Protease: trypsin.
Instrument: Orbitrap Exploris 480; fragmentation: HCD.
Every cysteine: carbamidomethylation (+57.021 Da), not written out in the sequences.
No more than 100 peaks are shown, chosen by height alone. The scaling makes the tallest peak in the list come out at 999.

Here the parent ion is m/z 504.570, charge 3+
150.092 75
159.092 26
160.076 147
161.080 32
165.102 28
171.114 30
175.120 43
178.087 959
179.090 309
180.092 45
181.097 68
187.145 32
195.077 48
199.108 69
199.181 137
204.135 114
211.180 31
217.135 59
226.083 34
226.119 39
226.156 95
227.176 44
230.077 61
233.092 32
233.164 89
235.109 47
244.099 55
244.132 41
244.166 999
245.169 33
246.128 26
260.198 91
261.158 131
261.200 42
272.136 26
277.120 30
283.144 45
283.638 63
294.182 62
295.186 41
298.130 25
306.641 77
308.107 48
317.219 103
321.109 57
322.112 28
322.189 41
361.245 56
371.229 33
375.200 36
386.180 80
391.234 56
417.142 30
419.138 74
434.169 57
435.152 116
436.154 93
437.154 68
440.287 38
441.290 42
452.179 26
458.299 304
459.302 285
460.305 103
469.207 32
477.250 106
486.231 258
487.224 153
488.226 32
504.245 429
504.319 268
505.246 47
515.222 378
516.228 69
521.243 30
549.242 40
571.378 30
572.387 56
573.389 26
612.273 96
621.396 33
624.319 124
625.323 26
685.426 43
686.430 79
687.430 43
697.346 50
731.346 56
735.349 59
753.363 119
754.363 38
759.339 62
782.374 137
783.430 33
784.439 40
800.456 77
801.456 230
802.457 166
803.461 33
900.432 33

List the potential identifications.
* DRNEPFEFCLGK (99%)

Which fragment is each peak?
204.14 (y2); 272.14 (b2); 298.13 (b5-NH3²⁺); 306.64 (b5²⁺); 317.22 (y3); 386.18 (b3); 477.25 (y4); 487.22 (a4); 488.23 (a4 13C); 515.22 (b4); 516.23 (b4 13C); 612.27 (b5); 624.32 (y5); 625.32 (y5 13C); 731.35 (a6); 735.35 (y6-H2O); 753.36 (y6); 754.36 (y6 13C); 759.34 (b6); 900.43 (y7)